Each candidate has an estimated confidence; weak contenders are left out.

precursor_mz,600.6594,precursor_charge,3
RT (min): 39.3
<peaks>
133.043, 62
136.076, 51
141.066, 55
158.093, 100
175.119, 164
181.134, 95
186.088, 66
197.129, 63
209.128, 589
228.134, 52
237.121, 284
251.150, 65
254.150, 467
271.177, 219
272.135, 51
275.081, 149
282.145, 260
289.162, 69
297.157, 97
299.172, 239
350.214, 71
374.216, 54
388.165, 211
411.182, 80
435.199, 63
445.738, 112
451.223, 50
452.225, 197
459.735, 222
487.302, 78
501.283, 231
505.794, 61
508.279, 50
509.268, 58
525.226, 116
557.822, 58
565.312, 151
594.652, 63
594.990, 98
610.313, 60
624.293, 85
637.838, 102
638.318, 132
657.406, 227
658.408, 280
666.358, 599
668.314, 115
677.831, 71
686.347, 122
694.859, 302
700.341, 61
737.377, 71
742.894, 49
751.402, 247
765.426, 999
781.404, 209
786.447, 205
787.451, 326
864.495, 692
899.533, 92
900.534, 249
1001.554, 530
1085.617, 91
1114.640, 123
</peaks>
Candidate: [+57.0215]-QLLNC[+57.0215]LHVVTLYNR [85%]
Elemental formula: C79H130N24O22S
Monoisotopic mass: 1798.9512 Da
Error: +2.9 ppm
Intensity explained: 64%
Bond coverage: 13 of 13
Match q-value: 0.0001
Observed mass: 1798.956 Da
Order not shown by the fragments: none
Annotation:
| m/z | ion |
|---|---|
| 133.04 | imm(C(cam)) |
| 136.08 | imm(Y) |
| 158.09 | a1 |
| 175.12 | y1 |
| 186.09 | b1 |
| 228.13 | LN internal |
| 251.15 | LH internal |
| 271.18 | a2 |
| 272.14 | y2-NH3 |
| 275.08 | NC[+57.0215] internal |
| 282.15 | b2-NH3 |
| 289.16 | y2 |
| 299.17 | b2 |
| 388.17 | LNC[+57.0215] internal |
| 411.18 | C[+57.0215]LH internal |
| 435.20 | y3-NH3 |
| 452.23 | y3 |
| 459.74 | b7-H2O++ |
| 501.28 | y8++ |
| 509.27 | b4-NH3 |
| 525.23 | NC[+57.0215]LH internal |
| 557.82 | y9++ |
| 565.31 | y4 |
| 594.65 | precursor-H2O+++ |
| 594.99 | precursor-H2O+++ 13C |
| 637.84 | y10++ |
| 666.36 | y5 |
| 668.31 | b5-H2O |
| 686.35 | y11-NH3++ |
| 694.86 | y11++ |
| 742.89 | y12-NH3++ |
| 751.40 | y12++ |
| 765.43 | y6 |
| 781.40 | b6-H2O |
| 864.50 | y7 |
| 1001.55 | y8 |
| 1114.64 | y9 |

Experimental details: The origin of the sample is Sus scrofa domesticus. Decellularized porcine heart extracellular matrix (HEM) hydrogel, used as a scaffold for engineered human cardiac tissues, was profiled by bottom-up proteomics. The design tests reproducibility across production batches from one donor (A#1–A#3) and across different donor hearts (A, B, C). Sample conditions: material: decellularized heart extracellular matrix hydrogel. Digestion: trypsin. The instrument was Q Exactive HF, and the fragmentation method was HCD.